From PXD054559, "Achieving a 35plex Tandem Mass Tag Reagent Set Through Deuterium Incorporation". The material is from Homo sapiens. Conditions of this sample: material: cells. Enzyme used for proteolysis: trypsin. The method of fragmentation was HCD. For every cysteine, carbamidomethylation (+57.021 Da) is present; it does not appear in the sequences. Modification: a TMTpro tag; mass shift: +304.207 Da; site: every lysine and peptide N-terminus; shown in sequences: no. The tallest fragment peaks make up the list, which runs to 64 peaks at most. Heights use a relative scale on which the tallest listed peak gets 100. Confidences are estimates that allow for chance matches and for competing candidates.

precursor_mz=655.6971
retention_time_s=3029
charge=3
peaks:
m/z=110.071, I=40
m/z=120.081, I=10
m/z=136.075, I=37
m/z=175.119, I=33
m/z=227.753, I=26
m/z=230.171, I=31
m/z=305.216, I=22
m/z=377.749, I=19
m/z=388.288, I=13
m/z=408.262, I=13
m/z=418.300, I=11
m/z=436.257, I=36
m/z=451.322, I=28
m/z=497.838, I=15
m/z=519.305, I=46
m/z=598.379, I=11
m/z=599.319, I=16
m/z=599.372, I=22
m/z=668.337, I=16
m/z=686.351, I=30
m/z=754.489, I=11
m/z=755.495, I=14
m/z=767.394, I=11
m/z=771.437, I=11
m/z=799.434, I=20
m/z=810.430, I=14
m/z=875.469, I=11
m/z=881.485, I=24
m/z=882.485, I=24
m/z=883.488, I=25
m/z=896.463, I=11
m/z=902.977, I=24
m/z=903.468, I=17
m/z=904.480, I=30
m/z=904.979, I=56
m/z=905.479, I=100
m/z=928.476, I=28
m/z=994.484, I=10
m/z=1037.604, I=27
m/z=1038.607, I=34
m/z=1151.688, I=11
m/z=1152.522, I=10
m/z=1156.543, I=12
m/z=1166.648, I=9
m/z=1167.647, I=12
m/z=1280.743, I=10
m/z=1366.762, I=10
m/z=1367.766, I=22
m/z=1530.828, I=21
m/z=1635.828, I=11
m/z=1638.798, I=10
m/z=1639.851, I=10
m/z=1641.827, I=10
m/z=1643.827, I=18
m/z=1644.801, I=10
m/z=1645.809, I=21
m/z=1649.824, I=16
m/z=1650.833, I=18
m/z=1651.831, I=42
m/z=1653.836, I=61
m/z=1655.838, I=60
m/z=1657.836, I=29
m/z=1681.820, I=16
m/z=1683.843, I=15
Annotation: y1 +K 451.322, y3 +RF 754.489, y3++ 377.749, y6 +PAD 1037.604, y6++ 519.305, y7 +E 1166.648, y9 +SI 1366.762, b1 +M 436.257, b2 +Y 599.319, b3 +S 686.351, b4 +I 799.434, b5 +E 928.476, b3-H2O 668.337, a1 408.262, a4 771.437, imm F 120.081, imm Y 136.075, tag ion 305.216, y6 M+1 1038.607, y7 M+1 1167.647
Best match: MYSIEPADRFK
P(correct): 0.99
Molecular formula: C77[13C]14H143N17[15N]4O24S; Calculated mass: 1964.0687 Da; Mass error: +0.4 ppm; Share of listed intensity explained: 30%; Bond coverage: 7 of 10; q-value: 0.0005; Source protein: Ubiquitin-like modifier-activating enzyme 6 (UBA6, A0AVT1); Organism: Homo sapiens; Observed mass: 1964.069 Da; Residues the ladder does not order: P6-D8, R9-F10